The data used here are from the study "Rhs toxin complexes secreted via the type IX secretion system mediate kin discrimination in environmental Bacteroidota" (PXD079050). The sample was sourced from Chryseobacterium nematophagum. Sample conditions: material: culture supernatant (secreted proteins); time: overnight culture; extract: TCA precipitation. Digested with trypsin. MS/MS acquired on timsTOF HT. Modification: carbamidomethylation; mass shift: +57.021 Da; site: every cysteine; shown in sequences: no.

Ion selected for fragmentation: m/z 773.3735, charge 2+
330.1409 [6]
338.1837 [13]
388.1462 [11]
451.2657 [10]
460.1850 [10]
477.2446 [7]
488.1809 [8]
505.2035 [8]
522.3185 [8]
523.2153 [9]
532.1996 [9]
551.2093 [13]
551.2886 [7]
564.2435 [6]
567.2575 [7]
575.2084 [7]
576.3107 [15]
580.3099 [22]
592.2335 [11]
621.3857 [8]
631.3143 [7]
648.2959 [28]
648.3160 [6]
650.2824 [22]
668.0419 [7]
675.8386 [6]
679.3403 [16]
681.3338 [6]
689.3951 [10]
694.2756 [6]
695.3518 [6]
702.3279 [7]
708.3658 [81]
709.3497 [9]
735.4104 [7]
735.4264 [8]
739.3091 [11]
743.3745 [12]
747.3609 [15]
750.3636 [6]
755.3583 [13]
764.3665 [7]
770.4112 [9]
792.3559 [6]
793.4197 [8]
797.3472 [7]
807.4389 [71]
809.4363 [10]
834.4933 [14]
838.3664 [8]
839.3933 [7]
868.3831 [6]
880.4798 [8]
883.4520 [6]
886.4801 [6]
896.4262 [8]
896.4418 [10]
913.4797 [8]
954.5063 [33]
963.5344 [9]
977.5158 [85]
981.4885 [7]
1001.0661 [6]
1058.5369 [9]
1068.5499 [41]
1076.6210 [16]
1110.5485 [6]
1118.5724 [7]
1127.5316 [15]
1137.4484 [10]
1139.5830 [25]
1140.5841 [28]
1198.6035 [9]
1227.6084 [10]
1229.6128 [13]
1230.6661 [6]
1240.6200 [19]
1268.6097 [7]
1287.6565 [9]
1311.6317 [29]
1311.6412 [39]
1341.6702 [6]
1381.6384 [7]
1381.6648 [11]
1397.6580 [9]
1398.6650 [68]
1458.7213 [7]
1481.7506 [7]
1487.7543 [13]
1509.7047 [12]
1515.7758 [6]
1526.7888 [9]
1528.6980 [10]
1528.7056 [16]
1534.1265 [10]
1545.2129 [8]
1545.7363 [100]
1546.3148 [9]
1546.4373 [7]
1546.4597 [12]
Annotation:
mz,ion
338.1837,y2
451.2657,y3
580.3099,y4
708.3658,y5
807.4389,y6
954.5063,y7
1068.5499,y8
1139.5830,y9
1311.6317,y11
1398.6650,y12
592.2335,b6
739.3091,b7
838.3664,b8
1381.6384,y12-17
460.1850,b5-18
575.2084,b6-17
564.2435,a6
764.3665,p-18^2+
1545.7363,p
1140.5841,y9 isotope
Best match: FSN(deam)GANFVQELYR
Certainty: fairly confident
PTMs: deamidation on N3 | Precursor error: +4.2 ppm | Matched intensity: 41% | Backbone bonds with an ion: 10 of 12